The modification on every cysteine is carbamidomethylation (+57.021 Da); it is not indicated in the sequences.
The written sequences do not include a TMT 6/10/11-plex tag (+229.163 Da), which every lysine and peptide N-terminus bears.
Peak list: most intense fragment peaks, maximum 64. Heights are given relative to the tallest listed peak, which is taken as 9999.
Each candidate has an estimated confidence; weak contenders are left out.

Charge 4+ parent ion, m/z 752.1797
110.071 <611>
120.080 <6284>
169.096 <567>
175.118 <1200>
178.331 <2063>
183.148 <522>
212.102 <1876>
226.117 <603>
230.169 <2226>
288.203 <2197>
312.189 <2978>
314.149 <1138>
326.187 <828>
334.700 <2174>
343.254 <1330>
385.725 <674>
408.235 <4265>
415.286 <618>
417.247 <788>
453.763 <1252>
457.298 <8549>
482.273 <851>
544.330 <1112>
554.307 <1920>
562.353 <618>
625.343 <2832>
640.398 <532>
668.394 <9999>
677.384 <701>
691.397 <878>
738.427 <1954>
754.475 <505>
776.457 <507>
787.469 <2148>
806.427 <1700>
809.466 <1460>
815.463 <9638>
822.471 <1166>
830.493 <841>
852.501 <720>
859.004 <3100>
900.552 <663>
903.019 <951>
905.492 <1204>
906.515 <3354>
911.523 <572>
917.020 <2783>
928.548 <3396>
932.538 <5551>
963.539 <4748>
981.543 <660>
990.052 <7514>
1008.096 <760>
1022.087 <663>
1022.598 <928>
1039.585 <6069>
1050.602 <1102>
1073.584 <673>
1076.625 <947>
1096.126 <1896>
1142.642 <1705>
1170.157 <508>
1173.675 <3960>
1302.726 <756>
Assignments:
175.118	y1 +R
288.203	y2 +L
417.247	y3 +E
554.307	y4 +H
625.343	y5 +A
738.427	y6 +L
809.466	y7 +A
906.515	y8 +P
453.763	y8²⁺
963.539	y9 +G
482.273	y9²⁺
1076.625	y10 +L
1173.675	y11 +P
1302.726	y12 +E
830.493	y13²⁺ +K
859.004	y14²⁺ +G
932.538	y15²⁺ +F
990.052	y16²⁺ +D
1039.585	y17²⁺ +V
1096.126	y18²⁺ +L
343.254	b1 +L
457.298	b2 +N
668.394	b4 +PN
815.463	b5 +F
928.548	b6 +L
1142.642	b8 +VD
852.501	b11²⁺ +FGK
917.020	b12²⁺ +E
1022.087	b14²⁺ +PL
1050.602	b15²⁺ +G
981.543	y16-NH3²⁺
911.523	b6-NH3
640.398	a4
787.469	a5
900.552	a6
169.096	internal PA
212.102	internal NP
226.117	internal GPA
415.286	internal GK
544.330	internal GKE
562.353	internal FGK
677.384	internal DFGK
691.397	internal FGKE
110.071	immonium H
120.080	immonium F
230.169	whole tag
Proposed peptides: {"LNPNFLVDFGKEPLGPALAHELR": 0.99}
Elemental formula: C134[13C]8H223N33[15N]2O36; Monoisotopic mass: 3004.6904 Da; Mass error: -0.2 ppm; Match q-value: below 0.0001; Protein: Methanethiol oxidase (SELENBP1, Q13228); Observed mass: 3004.690 Da; Order not fixed by the main ion series: P3-N4

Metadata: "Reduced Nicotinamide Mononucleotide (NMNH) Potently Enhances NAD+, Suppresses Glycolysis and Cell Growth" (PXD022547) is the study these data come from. Biological source: Homo sapiens. The study tests whether reduced nicotinamide mononucleotide (NMNH) raises NAD+ and NADH more strongly than NMN and how it affects glycolysis, the TCA cycle and cell growth. Proteomics of human cultured cells treated with NMNH or control used TMT sixplex labelling, so each run holds a mix of conditions, apparently split into HPLC fractions. For digestion, trypsin was used. The spectra come from Orbitrap Fusion Lumos, and fragmentation was by HCD.